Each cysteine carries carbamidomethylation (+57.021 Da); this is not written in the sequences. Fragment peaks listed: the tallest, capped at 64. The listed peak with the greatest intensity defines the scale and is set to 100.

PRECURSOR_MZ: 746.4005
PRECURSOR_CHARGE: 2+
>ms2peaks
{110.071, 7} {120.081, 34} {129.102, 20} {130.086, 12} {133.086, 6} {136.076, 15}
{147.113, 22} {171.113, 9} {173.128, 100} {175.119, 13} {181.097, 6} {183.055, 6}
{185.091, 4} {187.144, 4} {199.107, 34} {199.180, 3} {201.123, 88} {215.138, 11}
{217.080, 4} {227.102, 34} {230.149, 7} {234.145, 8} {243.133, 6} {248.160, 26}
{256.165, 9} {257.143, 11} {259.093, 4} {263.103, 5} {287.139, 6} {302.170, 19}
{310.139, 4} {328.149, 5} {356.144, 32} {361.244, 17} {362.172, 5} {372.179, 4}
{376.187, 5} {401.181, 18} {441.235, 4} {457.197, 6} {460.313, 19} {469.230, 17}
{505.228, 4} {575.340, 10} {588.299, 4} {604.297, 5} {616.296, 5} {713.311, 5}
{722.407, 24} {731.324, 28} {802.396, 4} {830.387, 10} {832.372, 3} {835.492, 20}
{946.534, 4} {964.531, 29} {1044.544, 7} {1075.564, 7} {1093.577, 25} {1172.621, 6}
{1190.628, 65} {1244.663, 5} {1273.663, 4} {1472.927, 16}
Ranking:
- SLTPEELFDVLTK (99%)
Modified residues: none
Calculated mass: 1490.7868 Da
Mass error: -0.3 ppm
Explained intensity: 81%
Bonds covered: 11 of 12
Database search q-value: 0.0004
Observed mass: 1490.786 Da
Fragment ions:
m/z 147.113: y1
m/z 248.160: y2
m/z 361.244: y3
m/z 460.313: y4
m/z 575.340: y5
m/z 722.407: y6
m/z 835.492: y7
m/z 964.531: y8
m/z 1093.577: y9
m/z 1190.628: y10
m/z 201.123: b2
m/z 302.170: b3
m/z 129.102: y1-H2O
m/z 130.086: y1-NH3
m/z 230.149: y2-H2O
m/z 1075.564: y9-H2O
m/z 1172.621: y10-H2O
m/z 1273.663: y11-H2O
m/z 173.128: a2
m/z 171.113: int(TP-CO)
m/z 181.097: int(TP-H2O)
m/z 187.144: int(LT-CO)
m/z 199.107: int(TP)
m/z 215.138: int(LT)
m/z 227.102: int(PE)
m/z 243.133: int(EL)
m/z 259.093: int(EE)
m/z 263.103: int(FD)
m/z 310.139: int(TPE-H2O)
m/z 328.149: int(TPE)
m/z 356.144: int(PEE)
m/z 362.172: int(FDV)
m/z 372.179: int(EEL)
m/z 376.187: int(LFD)
m/z 441.235: int(LTPE)
m/z 469.230: int(PEEL)
m/z 505.228: int(ELFD)
m/z 616.296: int(PEELF)
m/z 731.324: int(PEELFD)
m/z 120.081: Imm-F

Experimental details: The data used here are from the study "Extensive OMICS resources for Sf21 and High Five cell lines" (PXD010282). The study's record names Spodoptera frugiperda and Trichoplusia ni. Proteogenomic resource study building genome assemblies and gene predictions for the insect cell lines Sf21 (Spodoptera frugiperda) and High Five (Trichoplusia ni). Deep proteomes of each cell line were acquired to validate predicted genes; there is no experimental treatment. Sample conditions: strain: Sf21; material: cells; extract: tryptic peptides, high pH reversed-phase prefractionated; method: MaxQuant Andromeda peak list, HCD FTMS. The proteins underwent trypsin digestion. The peak lists were processed by MaxQuant, which moves fragments of known charge to their 1+ m/z.